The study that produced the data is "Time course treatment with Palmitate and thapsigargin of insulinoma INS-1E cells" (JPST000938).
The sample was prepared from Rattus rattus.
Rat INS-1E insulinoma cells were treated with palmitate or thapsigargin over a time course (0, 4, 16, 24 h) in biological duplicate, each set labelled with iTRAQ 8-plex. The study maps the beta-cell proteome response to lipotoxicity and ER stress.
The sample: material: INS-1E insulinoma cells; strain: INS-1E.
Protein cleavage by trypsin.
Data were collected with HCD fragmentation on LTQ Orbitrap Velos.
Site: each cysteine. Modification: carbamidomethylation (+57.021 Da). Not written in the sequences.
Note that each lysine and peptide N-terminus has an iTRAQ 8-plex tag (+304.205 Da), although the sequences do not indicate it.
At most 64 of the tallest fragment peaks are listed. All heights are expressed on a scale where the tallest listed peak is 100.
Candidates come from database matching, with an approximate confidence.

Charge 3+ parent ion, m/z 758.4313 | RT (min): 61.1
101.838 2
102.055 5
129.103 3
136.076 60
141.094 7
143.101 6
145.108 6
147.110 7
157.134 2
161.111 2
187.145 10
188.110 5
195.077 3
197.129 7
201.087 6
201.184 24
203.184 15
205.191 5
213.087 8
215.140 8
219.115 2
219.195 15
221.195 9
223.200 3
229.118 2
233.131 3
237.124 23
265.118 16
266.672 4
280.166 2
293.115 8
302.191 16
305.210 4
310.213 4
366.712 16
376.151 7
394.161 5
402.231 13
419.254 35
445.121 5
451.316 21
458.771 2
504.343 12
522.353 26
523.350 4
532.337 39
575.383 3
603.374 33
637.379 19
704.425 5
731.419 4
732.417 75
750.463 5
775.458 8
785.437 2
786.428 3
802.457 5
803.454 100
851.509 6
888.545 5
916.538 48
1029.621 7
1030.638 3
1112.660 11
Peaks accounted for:
| m/z | ion |
|---|---|
| 803.454 | b5 |
| 732.417 | b4 |
| 136.076 | immonium Y |
| 916.538 | b6 |
| 532.337 | b2 |
| 419.254 | b1 |
| 603.374 | b3 |
| 522.353 | y2 |
| 237.124 | internal-TY-CO |
| 451.316 | y1 |
| 637.379 | y3 |
| 265.118 | internal-TY |
| 504.343 | a2 |
| 1112.660 | b8-H2O |
| 187.145 | internal-LT-CO |
| 215.140 | internal-LT |
| 775.458 | a5 |
| 293.115 | internal-YE |
| 376.151 | internal-TYE-H2O |
| 197.129 | internal-LT-H2O |
| 1029.621 | b7 |
| 201.087 | internal-AE |
| 851.509 | y5 |
| 102.055 | immonium E |
| 750.463 | y4 |
| 704.425 | a4 |
| 888.545 | a6 |
| 394.161 | internal-TYE |
| 305.210 | cleaved tag |
| 523.350 | y2 isotope |
| 575.383 | a3 |
| 786.428 | b5-NH3 |
| 1030.638 | b7 isotope |
| 229.118 | internal-LD |
| 785.437 | b5-H2O |
Matches:
  NLAEALLTYETLDAK, probability 0.99
Mods: only the fixed ones | Formula: C88[13C]14H169N23[15N]2O32 | Monoisotopic mass: 2272.2776 Da | Mass error: -2.4 ppm | Matched intensity: 76% | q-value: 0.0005 | Source protein: ATP-dependent zinc metalloprotease YME1L1 (Yme1l1, Q925S8) | Position in protein: 687-701